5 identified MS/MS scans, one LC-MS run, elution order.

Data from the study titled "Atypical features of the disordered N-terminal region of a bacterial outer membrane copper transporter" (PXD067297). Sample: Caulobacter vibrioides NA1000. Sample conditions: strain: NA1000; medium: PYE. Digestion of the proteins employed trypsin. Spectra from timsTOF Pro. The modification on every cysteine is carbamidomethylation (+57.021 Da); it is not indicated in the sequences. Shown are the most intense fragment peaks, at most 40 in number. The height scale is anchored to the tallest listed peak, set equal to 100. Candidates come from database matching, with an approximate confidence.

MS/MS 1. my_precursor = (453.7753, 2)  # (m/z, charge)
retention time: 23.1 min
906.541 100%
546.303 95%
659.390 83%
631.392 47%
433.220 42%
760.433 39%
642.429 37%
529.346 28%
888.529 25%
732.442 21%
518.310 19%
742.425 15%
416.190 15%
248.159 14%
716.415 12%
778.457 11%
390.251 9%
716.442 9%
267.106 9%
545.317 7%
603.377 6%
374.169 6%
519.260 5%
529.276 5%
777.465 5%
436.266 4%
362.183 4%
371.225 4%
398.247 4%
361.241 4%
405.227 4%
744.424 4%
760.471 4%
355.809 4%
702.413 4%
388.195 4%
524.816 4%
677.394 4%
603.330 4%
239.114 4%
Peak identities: 248.16 [y2+ +TK], 361.24 [y3+ +I], 603.38 [y5+ +EI], 433.22 [b3+ +RFE], 546.30 [b4+ +I], 659.39 [b5+ +I], 760.43 [b6+ +T], 732.44 [y6-H2O+], 416.19 [b3-NH3+], 529.28 [b4-NH3+], 742.43 [b6-H2O+], 405.23 [a3+], 518.31 [a4+], 631.39 [a5+], 906.54 [prec+]
Peptide candidates:
* RFEIITK (almost certain)
Taxon: Caulobacter vibrioides

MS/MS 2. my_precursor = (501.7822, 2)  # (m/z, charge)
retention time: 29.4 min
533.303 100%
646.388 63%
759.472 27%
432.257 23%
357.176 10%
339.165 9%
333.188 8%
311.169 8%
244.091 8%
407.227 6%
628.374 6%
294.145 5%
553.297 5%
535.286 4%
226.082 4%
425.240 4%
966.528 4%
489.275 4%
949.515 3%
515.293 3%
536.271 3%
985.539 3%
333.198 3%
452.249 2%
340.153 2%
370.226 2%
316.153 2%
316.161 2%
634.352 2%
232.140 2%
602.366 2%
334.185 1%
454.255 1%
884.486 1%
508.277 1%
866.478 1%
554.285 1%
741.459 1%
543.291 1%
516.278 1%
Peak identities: 232.14 [y2+ +GR], 333.19 [y3+ +T], 432.26 [y4+ +V], 533.30 [y5+ +T], 646.39 [y6+ +L], 759.47 [y7+ +L], 244.09 [b2+ +EN], 357.18 [b3+ +L], 316.16 [y3-NH3+], 515.29 [y5-H2O+], 516.28 [y5-NH3+], 628.37 [y6-H2O+], 741.46 [y7-H2O+], 226.08 [b2-H2O+], 339.17 [b3-H2O+], 340.15 [b3-NH3+], 452.25 [b4-H2O+], 553.30 [b5-H2O+], 554.29 [b5-NH3+]
Peptide candidates:
* ENLLTVTGR (almost certain)
Taxon: Caulobacter vibrioides

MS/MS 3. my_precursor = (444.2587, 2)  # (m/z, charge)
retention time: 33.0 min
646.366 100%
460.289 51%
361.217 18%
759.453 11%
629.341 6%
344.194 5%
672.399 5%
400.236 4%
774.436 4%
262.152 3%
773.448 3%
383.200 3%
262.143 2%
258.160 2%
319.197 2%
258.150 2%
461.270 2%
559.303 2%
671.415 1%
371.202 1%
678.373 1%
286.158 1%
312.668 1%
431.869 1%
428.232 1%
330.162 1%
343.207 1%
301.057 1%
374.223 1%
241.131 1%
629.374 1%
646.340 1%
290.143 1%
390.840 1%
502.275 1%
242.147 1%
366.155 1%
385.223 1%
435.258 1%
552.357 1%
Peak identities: 262.15 [y2+ +SR], 361.22 [y3+ +V], 460.29 [y4+ +V], 646.37 [y5+ +W], 759.45 [y6+ +I], 242.15 [b3+ +GAI], 428.23 [b4+ +W], 343.21 [y3-H2O+], 344.19 [y3-NH3+], 629.34 [y5-NH3+], 400.24 [a4+], 435.26 [prec-H2O++], 258.16 [int. WV-CO], 286.16 [int. WV], 385.22 [int. WVV]
Peptide candidates:
* GAIWVVSR (almost certain)
Taxon: Caulobacter vibrioides

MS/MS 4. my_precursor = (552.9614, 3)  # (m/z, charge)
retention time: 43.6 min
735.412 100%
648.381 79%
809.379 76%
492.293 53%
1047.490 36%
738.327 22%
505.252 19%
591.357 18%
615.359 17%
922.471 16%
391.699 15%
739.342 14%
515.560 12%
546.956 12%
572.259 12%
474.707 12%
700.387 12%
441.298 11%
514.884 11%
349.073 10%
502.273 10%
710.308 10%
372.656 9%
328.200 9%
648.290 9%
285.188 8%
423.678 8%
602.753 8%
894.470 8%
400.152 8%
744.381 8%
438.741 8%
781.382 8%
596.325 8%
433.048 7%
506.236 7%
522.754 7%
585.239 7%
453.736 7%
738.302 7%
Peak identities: 492.29 [y4+], 591.36 [y5+ +V], 648.38 [y6+ +G], 735.41 [y7+ +S], 809.38 [b8+], 922.47 [b9+ +L], 505.25 [b10++ +S], 328.20 [y3-NH3+], 506.24 [b5-H2O+], 781.38 [a8+], 894.47 [a9+], 546.96 [prec-H2O+++]
Peptide candidates:
* VAHDTVDALSGVFLGR (highly likely)
Taxon: Caulobacter vibrioides

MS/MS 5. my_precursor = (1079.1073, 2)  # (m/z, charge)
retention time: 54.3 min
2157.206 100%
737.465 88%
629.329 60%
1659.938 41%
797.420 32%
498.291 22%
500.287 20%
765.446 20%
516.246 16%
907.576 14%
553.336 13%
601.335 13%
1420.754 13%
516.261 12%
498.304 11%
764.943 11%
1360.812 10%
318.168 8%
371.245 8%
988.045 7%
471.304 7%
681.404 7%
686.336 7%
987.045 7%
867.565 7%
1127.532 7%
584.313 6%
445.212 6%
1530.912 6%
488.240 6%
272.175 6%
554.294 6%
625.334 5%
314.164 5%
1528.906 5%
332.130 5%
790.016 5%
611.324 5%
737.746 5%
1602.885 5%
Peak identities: 272.18 [y2+ +PR], 371.25 [y3+ +V], 737.47 [y7+], 907.58 [y9+ +GI], 1360.81 [y14+], 1528.91 [y16+ +PA], 764.94 [y16++], 1659.94 [y17+ +M], 987.05 [y20++ +LAE], 498.29 [b5+], 629.33 [b6+ +M], 797.42 [b8+ +PA], 1420.75 [b15+], 611.32 [b6-H2O+], 601.34 [a6+], 2157.21 [prec+], 332.13 [int. AEM], 445.21 [int. LAEM], 765.45 [y16++ isotope]
Peptide candidates:
* LALAEMPAPEGAVGIPGVIVPR (highly likely)
Taxon: Caulobacter vibrioides